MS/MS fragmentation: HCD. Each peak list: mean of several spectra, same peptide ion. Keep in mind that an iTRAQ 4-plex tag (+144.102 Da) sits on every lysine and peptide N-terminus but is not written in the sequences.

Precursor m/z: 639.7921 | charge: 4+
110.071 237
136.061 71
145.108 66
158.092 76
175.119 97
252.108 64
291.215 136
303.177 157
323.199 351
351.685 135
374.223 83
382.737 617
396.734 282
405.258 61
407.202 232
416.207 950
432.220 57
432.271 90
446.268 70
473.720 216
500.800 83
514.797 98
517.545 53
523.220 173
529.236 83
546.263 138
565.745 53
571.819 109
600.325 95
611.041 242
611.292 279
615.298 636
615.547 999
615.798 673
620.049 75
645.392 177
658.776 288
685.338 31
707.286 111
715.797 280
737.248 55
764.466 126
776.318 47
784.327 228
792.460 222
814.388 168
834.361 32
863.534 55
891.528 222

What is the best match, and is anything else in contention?
KNNFVHNGES(ph)DDERNEAGR
Conf.: firm

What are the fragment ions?
110.071 = imm. H | 145.108 = cleaved tag | 158.092 = y1-NH3 | 175.119 = y1 | 252.108 = int(HN) | 303.177 = y3 | 323.199 = b3^2 | 351.685 = y6^2 | 396.734 = b4^2 | 407.202 = y7-H2O^2 | 416.207 = y7^2 | 432.220 = y4 | 446.268 = b5^2 | 473.720 = y8^2 | 514.797 = b6^2 | 529.236 = y5-NH3 | 546.263 = y5 | 565.745 = y10-H3PO4^2 | 571.819 = b7^2 | 600.325 = b8^2 | 615.298 = precursor-H3PO4^4 | 615.547 = precursor-H3PO4^4+i | 615.798 = precursor-H3PO4^4+2i | 645.392 = b3 | 658.776 = y12-H3PO4^2 | 685.338 = y6-NH3 | 715.797 = y13-H3PO4^2 | 764.466 = a4 | 784.327 = y14-H3PO4^2 | 792.460 = b4 | 863.534 = a5 | 891.528 = b5

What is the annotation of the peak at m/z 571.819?
Assignment for m/z 571.819: b7^2, i.e. the first 7 residues (KNNFVHN), charge 2+.